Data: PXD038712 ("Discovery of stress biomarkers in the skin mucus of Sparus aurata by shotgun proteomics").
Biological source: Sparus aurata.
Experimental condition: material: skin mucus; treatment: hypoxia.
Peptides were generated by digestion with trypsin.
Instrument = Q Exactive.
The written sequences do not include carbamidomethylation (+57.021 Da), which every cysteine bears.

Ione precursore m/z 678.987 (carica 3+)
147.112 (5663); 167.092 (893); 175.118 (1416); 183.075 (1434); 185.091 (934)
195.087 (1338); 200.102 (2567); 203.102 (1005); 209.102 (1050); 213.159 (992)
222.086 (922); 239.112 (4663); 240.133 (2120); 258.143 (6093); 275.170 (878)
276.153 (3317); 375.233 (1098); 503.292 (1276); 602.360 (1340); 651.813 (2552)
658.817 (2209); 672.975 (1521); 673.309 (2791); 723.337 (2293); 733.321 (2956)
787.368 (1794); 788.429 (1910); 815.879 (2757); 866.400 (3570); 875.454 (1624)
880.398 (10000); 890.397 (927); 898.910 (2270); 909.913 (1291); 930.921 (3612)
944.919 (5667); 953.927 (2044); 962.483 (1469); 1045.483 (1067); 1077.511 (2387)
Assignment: AQFDRDLQARDEQGEEK [99%]
Calculated mass: 2033.9403 Da
Backbone bonds with an ion: 8 of 16
Neutral mass: 2033.939 Da
Order taken from the database: A1-Q2, F3-D6, L7-D11
Peak assignments:
147.112	y1+
183.075	b2-NH3+
200.102	b2+
203.102	y3++
258.143	y2-H2O+
276.153	y2+
651.813	y11++
658.817	b11++
672.975	precursor-H2O+++
673.309	precursor-NH3+++
723.337	b12++
733.321	b6+
787.368	b13++
815.879	b14++
880.398	b15++
909.913	y15-NH3++
944.919	b16++